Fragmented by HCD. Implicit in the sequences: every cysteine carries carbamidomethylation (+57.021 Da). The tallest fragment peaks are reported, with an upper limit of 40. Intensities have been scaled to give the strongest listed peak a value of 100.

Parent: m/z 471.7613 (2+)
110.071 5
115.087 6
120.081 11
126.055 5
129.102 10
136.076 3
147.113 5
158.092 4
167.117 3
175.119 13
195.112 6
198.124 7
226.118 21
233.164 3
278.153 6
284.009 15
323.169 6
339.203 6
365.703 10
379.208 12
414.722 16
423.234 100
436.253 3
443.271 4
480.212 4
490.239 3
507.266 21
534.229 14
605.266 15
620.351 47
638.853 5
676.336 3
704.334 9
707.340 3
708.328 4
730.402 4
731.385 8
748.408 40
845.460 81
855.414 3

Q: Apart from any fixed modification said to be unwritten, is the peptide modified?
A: None to report.

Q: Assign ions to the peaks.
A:
120.081: F immonium
158.092: y1-NH3
167.117: a2
175.119: y1
195.112: b2
198.124: internal-PQ-CO
226.118: internal-PQ
323.169: b3
339.203: internal-PQL
379.208: y3
414.722: y7-NH3++
423.234: y7++
436.253: b4
490.239: y4-NH3
507.266: y4
620.351: y5
731.385: y6-NH3
748.408: y6
845.460: y7

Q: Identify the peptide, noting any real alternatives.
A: PPQLQGFR
Chance of being right: 99%

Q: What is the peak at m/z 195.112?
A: Peak at m/z 195.112, assigned b2: the first 2 residues (PP), charge 1+.

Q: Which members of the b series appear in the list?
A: b2, b3 and b4.

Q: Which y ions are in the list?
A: y1, y3, y4, y5, y6 and y7.